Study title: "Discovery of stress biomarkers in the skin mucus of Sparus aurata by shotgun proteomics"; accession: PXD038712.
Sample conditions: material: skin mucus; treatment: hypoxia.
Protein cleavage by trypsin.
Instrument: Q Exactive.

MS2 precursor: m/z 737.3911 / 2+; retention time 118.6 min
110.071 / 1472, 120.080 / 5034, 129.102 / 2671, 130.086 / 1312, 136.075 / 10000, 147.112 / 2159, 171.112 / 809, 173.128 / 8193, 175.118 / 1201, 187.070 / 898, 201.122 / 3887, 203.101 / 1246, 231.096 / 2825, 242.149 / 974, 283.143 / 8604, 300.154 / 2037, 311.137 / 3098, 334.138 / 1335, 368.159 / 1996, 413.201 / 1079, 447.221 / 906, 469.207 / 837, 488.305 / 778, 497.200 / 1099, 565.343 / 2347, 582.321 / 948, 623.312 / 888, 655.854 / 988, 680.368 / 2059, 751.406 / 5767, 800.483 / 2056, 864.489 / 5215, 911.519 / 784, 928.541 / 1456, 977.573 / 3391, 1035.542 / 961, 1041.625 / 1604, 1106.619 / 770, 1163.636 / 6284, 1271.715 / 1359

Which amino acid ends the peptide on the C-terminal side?
Lysine, i.e. K.

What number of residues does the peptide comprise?
Length: 12 residues.

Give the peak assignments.
y1 at 147.112 | y4 at 565.343 | y5 at 680.368 | y6 at 751.406 | y7 at 864.489 | y8 at 977.573 | y9 at 1106.619 | y10 at 1163.636 | y10^2+ at 582.321 | y11^2+ at 655.854 | b2 at 311.137 | b3 at 368.159 | b4 at 497.200 | y1-H2O at 129.102 | y1-NH3 at 130.086 | a2 at 283.143 | a4 at 469.207 | internal GE at 187.070 | internal GEL at 300.154 | internal FGE at 334.138 | internal FGEL at 447.221 | immonium F at 120.080 | immonium Y at 136.075

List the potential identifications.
{"YFGELLADVYRK": "99%"}
Probable second peptide in the scan: TVTELQAQLDLLK, charge 2, m/z 736.42; its peaks: b2 at 201.122 | y4 at 488.305 | y7 at 800.483 | y8 at 928.541 | y9 at 1041.625 | y11 at 1271.715